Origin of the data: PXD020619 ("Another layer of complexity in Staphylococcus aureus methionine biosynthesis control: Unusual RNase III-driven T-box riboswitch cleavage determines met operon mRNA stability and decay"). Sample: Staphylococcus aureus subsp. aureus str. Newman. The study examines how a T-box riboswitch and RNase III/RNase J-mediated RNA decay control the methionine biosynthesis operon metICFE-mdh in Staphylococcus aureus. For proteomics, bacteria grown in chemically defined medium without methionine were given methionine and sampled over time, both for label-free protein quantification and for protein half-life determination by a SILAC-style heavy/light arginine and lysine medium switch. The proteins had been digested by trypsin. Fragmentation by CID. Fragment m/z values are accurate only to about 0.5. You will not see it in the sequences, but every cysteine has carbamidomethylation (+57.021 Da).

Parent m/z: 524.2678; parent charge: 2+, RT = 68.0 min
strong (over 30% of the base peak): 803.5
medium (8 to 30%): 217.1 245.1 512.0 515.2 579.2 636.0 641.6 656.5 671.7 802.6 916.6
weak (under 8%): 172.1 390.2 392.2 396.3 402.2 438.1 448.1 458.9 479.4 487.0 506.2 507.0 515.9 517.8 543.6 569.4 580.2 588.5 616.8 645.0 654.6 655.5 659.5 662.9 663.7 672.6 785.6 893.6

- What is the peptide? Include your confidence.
  MLFSGEEVK(+8.01) [almost certain, 99%]

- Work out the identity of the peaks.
  217.1 -> a2; 245.1 -> b2; 392.2 -> b3; 458.9 -> y8++; 479.4 -> b4; 515.2 -> parent-H2O++; 569.4 -> y5; 656.5 -> y6; 803.5 -> y7; 916.6 -> y8

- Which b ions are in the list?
  b2, b3 and b4.

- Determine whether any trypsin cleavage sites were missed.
  No.

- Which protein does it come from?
  ABC transporter ATP-binding protein (NWMN_1303, A0A0H3KCP0), residues 427 to 435.

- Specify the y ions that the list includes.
  y5, y6, y7 and y8.